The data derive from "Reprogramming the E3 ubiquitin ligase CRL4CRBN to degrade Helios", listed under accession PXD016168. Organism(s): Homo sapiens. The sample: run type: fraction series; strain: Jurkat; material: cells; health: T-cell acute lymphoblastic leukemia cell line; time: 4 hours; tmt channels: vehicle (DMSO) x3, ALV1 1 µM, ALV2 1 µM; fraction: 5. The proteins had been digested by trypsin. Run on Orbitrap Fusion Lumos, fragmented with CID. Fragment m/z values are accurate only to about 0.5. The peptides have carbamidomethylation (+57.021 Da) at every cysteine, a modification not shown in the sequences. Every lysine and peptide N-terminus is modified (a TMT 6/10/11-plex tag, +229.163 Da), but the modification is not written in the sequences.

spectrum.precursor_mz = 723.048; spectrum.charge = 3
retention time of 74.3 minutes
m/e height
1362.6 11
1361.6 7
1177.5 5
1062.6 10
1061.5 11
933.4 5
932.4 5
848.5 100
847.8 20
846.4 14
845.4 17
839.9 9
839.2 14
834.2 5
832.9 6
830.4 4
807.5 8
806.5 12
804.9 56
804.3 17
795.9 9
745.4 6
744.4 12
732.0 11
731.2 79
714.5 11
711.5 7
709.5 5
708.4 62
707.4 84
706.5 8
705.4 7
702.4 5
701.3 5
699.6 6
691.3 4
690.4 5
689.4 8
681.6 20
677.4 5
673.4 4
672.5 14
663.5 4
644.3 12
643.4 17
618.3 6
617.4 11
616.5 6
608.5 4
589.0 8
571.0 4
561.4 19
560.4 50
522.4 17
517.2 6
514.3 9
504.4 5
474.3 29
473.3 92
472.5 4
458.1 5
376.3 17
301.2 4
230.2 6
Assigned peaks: 473.3 (y2+), 707.4 (y4+), 731.2 (b12++), 560.4 (y3+), 474.3 (y2+ 13C), 847.8 (b14++), 681.6 (b11++), 561.4 (y3+ 13C), 522.4 (b8-H2O++), 643.4 (b4+), 804.3 (b13++), 845.4 (b6+), 376.3 (y1+), 672.5 (b11-H2O++), 839.2 (b14-H2O++), 806.5 (y5+), 744.4 (b5+), 1061.5 (b8+), 617.4 (b10++), 514.3 (b3+), 689.4 (y4-H2O+), 589.0 (b9++), 807.5 (y5+ 13C), 1361.6 (b11+), 745.4 (b5+ 13C), 932.4 (b7+)
Leading candidate: GNIETTSEDGQVFSPK [very strong]
Modified residues: only the fixed ones; Chemical formula: C88[13C]8H153N21[15N]2O33; Intensity explained: 58%; Cleavages seen: 13 of 15; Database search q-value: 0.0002; Source protein: Zinc finger CCCH domain-containing protein 13 (ZC3H13, Q5T200); Species: Homo sapiens; Observed mass: 2166.122 Da; Stretches of unproven order: G1-I3